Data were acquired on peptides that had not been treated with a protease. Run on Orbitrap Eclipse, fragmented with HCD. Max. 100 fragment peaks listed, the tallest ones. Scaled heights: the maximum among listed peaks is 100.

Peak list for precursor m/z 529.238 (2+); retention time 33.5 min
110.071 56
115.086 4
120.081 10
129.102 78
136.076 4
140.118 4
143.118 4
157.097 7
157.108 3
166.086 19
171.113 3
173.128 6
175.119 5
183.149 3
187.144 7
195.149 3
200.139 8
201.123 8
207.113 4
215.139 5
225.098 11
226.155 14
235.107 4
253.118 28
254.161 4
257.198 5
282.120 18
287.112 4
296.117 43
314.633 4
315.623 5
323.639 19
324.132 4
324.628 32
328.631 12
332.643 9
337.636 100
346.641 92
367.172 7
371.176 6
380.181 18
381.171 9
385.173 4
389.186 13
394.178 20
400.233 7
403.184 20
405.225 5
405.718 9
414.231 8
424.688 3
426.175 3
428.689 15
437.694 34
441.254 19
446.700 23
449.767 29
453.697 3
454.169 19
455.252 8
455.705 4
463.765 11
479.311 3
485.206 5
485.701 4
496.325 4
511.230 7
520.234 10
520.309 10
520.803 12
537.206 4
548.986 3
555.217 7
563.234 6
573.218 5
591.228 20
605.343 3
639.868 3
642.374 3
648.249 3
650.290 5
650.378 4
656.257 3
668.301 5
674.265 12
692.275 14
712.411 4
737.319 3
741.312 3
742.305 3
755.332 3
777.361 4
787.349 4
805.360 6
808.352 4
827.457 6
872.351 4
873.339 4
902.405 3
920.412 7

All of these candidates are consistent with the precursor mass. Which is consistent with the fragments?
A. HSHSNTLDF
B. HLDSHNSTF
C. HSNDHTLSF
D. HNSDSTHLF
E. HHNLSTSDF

Best fit: C
b and y ions that find a matching peak: 9 for A, 3 for B, 12 for C, 4 for D and 5 for E.

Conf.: almost certain, 99%
Fragment annotation: 337.636 = b6-H2O++, 346.641 = b6++, 110.071 = imm H, 296.117 = b5++, 437.694 = b8-H2O++, 253.118 = y2, 446.700 = b8++, 394.178 = b7-H2O++, 403.184 = b7++, 591.228 = b5, 454.169 = b4, 166.086 = y1, 692.275 = b6, 674.265 = b6-H2O, 225.098 = b2, 120.081 = imm F, 520.234 = p-H2O++, 201.123 = int(LS), 920.412 = y8, 187.144 = int(TL-CO), 563.234 = a5, 173.128 = int(LS-CO), 805.360 = b7, 215.139 = int(TL), 573.218 = b5-H2O, 287.112 = b5-H2O++, 235.107 = y2-H2O, 777.361 = a7, 787.349 = b7-H2O, 902.405 = y8-H2O, 426.175 = a4